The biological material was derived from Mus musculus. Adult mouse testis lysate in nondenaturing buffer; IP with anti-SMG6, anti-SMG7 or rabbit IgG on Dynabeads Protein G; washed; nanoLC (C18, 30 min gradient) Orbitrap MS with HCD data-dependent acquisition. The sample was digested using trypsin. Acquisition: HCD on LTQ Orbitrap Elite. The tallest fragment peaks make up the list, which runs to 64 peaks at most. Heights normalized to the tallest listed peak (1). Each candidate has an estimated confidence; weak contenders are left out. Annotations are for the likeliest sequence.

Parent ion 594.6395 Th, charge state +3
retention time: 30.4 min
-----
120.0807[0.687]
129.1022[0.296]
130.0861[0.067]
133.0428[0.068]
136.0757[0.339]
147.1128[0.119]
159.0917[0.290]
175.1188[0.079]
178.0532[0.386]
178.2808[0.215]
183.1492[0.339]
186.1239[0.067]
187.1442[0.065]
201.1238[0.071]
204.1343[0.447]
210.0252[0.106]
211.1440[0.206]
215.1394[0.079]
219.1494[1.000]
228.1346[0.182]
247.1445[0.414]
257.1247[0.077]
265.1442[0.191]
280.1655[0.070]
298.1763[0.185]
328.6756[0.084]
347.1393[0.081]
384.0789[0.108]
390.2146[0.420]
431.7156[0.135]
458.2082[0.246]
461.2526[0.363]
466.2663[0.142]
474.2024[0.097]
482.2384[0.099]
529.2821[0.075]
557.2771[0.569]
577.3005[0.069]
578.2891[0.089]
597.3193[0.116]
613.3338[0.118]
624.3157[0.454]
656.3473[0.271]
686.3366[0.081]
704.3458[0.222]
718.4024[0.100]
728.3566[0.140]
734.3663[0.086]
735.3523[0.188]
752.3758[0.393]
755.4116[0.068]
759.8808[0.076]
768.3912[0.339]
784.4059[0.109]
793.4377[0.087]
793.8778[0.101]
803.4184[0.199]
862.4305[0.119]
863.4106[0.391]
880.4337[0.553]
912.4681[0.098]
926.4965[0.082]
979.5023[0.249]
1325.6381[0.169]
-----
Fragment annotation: 147.1128 (y1 +K), 204.1343 (y2 +G), 390.2146 (y3 +W), 461.2526 (y4 +A), 624.3157 (y5 +Y), 752.3758 (y6 +Q), 880.4337 (y7 +Q), 979.5023 (y8 +V), 1325.6381 (y11 +SC[+57.0215]V), 768.3912 (y13++ +PL), 247.1445 (b2 +VF), 704.3458 (b6), 803.4184 (b7 +V), 129.1022 (y1-H2O), 130.0861 (y1-NH3), 186.1239 (y2-H2O), 735.3523 (y6-NH3), 863.4106 (y7-NH3), 759.8808 (y13-NH3++), 686.3366 (b6-H2O), 219.1494 (a2), 183.1492 (int PL-CO), 201.1238 (int LS), 211.1440 (int PL), 228.1346 (int VQ), 257.1247 (int QQ), 280.1655 (int PLS-H2O), 298.1763 (int PLS), 347.1393 (int SC[+57.0215]V), 458.2082 (int PLSC[+57.0215]), 557.2771 (int PLSC[+57.0215]V), 656.3473 (int PLSC[+57.0215]VV), 120.0807 (F immonium), 133.0428 (C(cam) immonium), 136.0757 (Y immonium), 159.0917 (W immonium)
Suggested sequence: VFPLSC[+57.0215]VVQQYAWGK, high
PTMs: carbamidomethylation on C6; Molecular formula: C84H124N20O21S; Theoretical neutral mass: 1780.8971 Da; Matched intensity: 76%; Bond coverage: 11 of 14; Species: Mus musculus; Precursor neutral mass: 1780.897 Da